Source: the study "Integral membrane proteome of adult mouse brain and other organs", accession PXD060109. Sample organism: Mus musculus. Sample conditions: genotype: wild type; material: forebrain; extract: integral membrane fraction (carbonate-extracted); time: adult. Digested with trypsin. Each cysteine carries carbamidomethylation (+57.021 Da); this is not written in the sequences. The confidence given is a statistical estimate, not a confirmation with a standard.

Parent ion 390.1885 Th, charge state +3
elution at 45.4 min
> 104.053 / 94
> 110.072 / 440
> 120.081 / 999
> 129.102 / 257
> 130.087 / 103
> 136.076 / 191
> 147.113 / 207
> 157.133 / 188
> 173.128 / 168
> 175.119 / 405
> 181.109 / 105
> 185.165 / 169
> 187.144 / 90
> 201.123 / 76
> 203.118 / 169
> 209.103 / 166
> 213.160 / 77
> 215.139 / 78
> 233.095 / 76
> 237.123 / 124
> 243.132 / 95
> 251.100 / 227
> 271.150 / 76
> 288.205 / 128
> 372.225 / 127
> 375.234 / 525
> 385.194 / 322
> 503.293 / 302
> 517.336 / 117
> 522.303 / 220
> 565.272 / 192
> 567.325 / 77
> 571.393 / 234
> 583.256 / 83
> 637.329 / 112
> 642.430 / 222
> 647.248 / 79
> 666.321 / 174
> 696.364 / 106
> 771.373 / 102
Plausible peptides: {"RNNM[Oxidation]DFSIR": "very high"}
Modified residues: oxidation on M4 | Explained intensity: 38% | Backbone bonds with an ion: 7 of 8 | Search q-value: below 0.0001
Peak annotations:
mz,ion
120.081,Imm-F
375.234,y3
175.119,y1
385.194,b3
522.303,y4
288.205,y2
637.329,y5
104.053,Imm-M
583.256,b5-CH4SO
271.150,b2